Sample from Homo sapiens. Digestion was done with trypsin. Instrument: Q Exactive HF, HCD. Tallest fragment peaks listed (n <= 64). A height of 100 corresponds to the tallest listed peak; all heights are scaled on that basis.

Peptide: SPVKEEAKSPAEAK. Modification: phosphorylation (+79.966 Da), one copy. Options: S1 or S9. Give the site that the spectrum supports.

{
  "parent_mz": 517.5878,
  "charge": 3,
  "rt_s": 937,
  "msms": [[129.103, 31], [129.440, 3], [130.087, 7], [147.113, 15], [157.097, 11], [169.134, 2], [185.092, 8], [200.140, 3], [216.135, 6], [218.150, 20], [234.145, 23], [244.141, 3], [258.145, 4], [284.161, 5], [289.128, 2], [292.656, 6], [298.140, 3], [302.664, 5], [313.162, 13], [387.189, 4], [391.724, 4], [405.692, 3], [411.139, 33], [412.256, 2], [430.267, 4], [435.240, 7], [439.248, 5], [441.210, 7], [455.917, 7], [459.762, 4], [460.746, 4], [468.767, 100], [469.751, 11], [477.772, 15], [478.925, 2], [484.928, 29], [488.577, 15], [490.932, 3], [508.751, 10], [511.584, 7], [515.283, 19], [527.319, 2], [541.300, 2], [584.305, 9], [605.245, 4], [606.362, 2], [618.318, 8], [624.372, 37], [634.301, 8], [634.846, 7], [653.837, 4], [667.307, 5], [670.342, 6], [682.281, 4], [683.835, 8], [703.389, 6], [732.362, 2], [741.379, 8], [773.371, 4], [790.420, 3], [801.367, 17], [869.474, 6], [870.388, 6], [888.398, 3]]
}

The modification is located at S9, i.e. SPVKEEAKS(ph)PAEAK. There is a fit between b2 at 185.092, y12(2+) at 683.835 and b7 at 741.379 and S9, and none between b2 at 185.092, y12(2+) at 683.835 and b7 at 741.379 and S1.

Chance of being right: 99%
Ions assigned: 147.113 y1, 218.150 y2, 515.283 y5, 258.145 y5(2+), 682.281 y6, 405.692 y7(2+), 441.210 y8(2+), 634.301 y11(2+), 683.835 y12(2+), 732.362 y13(2+), 488.577 y13(3+), 185.092 b2, 284.161 b3, 412.256 b4, 541.300 b5, 670.342 b6, 741.379 b7, 869.474 b8, 435.240 b8(2+), 667.307 b12(2+), 129.103 y1-H2O, 130.087 y1-NH3, 200.140 y2-H2O, 584.305 y6-H3PO4, 292.656 y6-H3PO4(2+), 634.846 y12-H3PO4(2+), 469.751 b9-H3PO4(2+), 618.318 b12-H3PO4(2+), 653.837 b13-H3PO4(2+), 157.097 a2, 484.928 p-H3PO4(3+), 511.584 p-H2O(3+), 298.140 int PAE, 387.189 int KEE